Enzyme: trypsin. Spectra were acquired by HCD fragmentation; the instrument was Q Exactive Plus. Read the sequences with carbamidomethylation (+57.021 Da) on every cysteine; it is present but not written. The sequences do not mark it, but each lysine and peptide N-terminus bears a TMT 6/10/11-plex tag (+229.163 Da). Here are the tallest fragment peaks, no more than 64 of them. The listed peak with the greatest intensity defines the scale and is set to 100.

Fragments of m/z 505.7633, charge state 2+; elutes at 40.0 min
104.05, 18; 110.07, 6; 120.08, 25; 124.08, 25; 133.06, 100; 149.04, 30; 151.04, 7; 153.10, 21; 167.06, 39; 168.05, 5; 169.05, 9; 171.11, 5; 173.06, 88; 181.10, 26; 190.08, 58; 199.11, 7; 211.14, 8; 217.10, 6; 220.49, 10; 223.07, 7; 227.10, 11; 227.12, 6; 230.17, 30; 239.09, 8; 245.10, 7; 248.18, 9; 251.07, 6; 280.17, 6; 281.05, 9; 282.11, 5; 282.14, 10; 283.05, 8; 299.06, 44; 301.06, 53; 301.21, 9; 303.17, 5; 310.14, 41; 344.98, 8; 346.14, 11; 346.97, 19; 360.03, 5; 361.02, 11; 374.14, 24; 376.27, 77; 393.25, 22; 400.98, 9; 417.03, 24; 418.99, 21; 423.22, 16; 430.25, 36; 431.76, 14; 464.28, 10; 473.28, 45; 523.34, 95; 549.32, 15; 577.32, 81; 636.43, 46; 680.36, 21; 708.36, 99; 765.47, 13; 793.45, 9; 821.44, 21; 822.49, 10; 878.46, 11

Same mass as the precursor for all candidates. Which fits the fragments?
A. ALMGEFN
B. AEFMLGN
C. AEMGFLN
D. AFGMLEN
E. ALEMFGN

B
b and y ions matched: 3 for A, 9 for B, 4 for C, 3 for D and 5 for E.

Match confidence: 0.98
Marked peaks: 133.06 y1, 190.08 y2, 303.17 y3, 301.21 b1, 430.25 b2, 577.32 b3, 708.36 b4, 821.44 b5, 878.46 b6, 173.06 y2-NH3, 549.32 a3, 680.36 a4, 793.45 a5, 104.05 immonium M, 120.08 immonium F, 230.17 whole tag